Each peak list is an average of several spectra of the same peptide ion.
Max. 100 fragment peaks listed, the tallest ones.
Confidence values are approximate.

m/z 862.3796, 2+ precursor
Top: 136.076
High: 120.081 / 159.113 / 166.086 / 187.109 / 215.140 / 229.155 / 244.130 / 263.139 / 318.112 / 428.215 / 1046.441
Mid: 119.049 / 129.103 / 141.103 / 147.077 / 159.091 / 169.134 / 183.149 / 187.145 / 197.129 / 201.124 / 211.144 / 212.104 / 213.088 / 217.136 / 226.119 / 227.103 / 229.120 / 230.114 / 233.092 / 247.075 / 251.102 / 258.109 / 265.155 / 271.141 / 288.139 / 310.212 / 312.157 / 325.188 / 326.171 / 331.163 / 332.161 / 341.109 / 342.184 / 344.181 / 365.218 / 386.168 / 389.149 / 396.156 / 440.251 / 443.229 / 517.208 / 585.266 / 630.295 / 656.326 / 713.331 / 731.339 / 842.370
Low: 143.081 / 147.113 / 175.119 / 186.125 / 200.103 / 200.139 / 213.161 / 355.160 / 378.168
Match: MDAAQLTEEGYYSVF (confidence 99%)
Chemical formula: C77H110N16O27S | Theoretical neutral mass: 1722.7447 Da | Matched intensity: 39% | Bonds covered: 9 of 14 | Source protein: Aconitate hydratase B (acnB, P36683) | Order not fixed by the main ion series: M1-D2, E8-G10, Y11-S13
Assigned peaks:
* 166.086 = y1
* 265.155 = y2
* 247.075 = b2
* 318.112 = b3
* 389.149 = b4
* 517.208 = b5
* 630.295 = b6
* 731.339 = b7
* 1046.441 = b10
* 713.331 = b7-H2O
* 842.370 = b8-H2O
* 258.109 = int. DAA
* 271.141 = int. AAQ
* 326.171 = int. LTE-H2O
* 344.181 = int. LTE
* 386.168 = int. DAAQ
* 120.081 = imm(F)
* 136.076 = imm(Y)

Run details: Source organism: Escherichia coli. Fragmented using HCD.